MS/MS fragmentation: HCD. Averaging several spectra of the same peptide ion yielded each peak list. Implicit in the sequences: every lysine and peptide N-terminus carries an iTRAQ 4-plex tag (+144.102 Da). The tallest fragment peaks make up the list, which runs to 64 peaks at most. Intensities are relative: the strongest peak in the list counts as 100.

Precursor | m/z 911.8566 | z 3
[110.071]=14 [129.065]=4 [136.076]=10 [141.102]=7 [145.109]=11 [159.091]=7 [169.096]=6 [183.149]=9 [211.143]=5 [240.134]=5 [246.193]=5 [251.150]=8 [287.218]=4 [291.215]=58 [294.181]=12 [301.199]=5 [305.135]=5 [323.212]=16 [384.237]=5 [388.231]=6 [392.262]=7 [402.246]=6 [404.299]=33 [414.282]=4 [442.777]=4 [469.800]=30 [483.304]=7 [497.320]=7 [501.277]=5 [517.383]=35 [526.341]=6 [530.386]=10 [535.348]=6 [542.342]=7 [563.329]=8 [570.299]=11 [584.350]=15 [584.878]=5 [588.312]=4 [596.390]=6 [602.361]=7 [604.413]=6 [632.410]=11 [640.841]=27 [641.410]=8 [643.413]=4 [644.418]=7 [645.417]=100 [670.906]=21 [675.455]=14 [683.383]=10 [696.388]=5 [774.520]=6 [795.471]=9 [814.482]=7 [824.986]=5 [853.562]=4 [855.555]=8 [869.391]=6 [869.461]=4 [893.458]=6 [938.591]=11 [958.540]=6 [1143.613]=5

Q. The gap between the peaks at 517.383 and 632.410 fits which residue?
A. Delta = 115.027; match: aspartate (D) (residue mass 115.027).

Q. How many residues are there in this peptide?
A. 20 residues in total.

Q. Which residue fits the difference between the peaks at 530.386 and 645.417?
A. Gap: 115.031 | Match: aspartate (D) | Residue mass: 115.027

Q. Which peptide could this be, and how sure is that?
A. LKDPITIVGDIHGQYYDLLK, very high

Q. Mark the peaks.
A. immonium H = 110.07 | immonium Y = 136.08 | cleaved tag = 145.11 | internal PI-28 = 183.15 | internal PI = 211.14 | internal IH = 251.15 | y1 = 291.22 | b3(2+) = 323.21 | internal KD = 388.23 | y2 = 404.30 | b6-18(2+) = 469.80 | y3 = 517.38 | b7-18(2+) = 526.34 | b2 = 530.39 | b7(2+) = 535.35 | b8(2+) = 584.88 | y4 = 632.41 | y9(2+) = 640.84 | b3 = 645.42 | b10(2+) = 670.91 | y5 = 795.47 | b5 = 855.56 | b6-18 = 938.59 | y6 = 958.54 | y8 = 1143.61